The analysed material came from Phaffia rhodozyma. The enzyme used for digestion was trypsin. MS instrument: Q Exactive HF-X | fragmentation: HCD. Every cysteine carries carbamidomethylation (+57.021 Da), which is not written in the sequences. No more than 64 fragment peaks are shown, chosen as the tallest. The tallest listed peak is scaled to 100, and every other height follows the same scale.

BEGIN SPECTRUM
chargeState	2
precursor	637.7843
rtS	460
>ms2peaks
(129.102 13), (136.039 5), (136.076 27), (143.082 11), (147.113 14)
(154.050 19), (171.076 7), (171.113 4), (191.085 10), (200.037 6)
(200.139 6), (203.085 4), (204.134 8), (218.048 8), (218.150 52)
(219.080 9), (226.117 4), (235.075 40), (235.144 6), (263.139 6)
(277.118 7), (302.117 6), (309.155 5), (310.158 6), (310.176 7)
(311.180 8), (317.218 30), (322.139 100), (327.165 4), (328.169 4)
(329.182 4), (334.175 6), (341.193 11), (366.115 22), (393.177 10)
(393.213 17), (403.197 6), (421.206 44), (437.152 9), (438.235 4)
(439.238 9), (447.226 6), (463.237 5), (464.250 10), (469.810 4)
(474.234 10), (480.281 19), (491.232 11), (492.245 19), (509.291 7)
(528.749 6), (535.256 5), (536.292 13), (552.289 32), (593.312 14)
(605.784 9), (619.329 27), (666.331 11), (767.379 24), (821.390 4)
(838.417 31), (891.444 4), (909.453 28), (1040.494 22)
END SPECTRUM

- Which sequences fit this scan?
  SM(+15.99)MAATNPNHGK (95%)

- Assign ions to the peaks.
  - 147.113: y1
- 204.134: y2
- 341.193: y3
- 552.289: y5
- 666.331: y6
- 767.379: y7
- 838.417: y8
- 909.453: y9
- 1040.494: y10
- 235.075: b2
- 366.115: b3
- 437.152: b4
- 129.102: y1-H2O
- 821.390: y8-NH3
- 891.444: y9-H2O
- 171.076: b2-CH4SO
- 302.117: b3-CH4SO
- 605.784: precursor-CH4SO++

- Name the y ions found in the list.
  y1, y2, y3, y5, y6, y7, y8, y9 and y10.

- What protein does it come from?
  Tubulin beta chain (A0A0F7SGW2), residues 288 to 299.